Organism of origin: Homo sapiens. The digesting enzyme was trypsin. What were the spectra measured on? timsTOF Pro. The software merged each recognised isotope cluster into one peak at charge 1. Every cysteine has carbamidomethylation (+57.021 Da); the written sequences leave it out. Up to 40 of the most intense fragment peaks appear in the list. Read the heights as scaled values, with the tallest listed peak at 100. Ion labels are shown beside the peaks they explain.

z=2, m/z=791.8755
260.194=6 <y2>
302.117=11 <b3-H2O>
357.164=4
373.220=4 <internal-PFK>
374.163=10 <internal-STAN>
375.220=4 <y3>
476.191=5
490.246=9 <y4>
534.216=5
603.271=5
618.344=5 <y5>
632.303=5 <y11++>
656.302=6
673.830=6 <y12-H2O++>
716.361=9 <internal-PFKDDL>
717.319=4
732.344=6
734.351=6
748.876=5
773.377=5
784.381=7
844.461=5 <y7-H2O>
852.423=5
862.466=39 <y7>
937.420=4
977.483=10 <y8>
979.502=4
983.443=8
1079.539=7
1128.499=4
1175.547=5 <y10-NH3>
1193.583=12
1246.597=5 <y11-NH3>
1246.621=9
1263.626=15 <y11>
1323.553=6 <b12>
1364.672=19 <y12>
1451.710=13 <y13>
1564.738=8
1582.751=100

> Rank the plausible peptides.
MSTANTDPFKDDLK
Estimated confidence: 0.99
Next best: none

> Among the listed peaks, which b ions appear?
b12.

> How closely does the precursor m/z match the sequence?
Calculated m/z: 791.8745; error: +1.2 ppm.

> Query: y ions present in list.
y2, y3, y4, y5, y7, y8, y11, y12 and y13.

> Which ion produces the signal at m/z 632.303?
m/z 632.303 corresponds to y11++, i.e. the last 11 residues (ANTDPFKDDLK), charge 2+.